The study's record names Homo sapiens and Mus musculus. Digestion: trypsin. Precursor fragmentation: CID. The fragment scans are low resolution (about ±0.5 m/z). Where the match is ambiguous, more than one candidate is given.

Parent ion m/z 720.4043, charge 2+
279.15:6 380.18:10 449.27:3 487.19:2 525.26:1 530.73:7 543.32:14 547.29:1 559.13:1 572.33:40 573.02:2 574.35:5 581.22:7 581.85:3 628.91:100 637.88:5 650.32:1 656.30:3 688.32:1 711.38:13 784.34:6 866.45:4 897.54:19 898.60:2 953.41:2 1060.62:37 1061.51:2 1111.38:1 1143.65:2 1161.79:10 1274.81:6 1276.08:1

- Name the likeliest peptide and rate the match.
  * (+229.16)-VSASPLLYTLM(+15.99), probability 99%

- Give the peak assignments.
  279.15  y2
380.18  y3
543.32  y4
656.30  y5
866.45  y7
487.19  b3
574.35  b4
784.34  b6
897.54  b7
1060.62  b8
1161.79  b9
1274.81  b10
525.26  y4-H2O
1143.65  b9-H2O
711.38  precursor-H2O++
898.60  b7 iso1
1061.51  b8 iso1

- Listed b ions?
  b3, b4, b6, b7, b8, b9 and b10.

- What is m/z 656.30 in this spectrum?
  Identity of m/z 656.30: y5 - the last 5 residues (LYTLM), charge 1+.

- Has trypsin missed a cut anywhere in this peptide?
  None.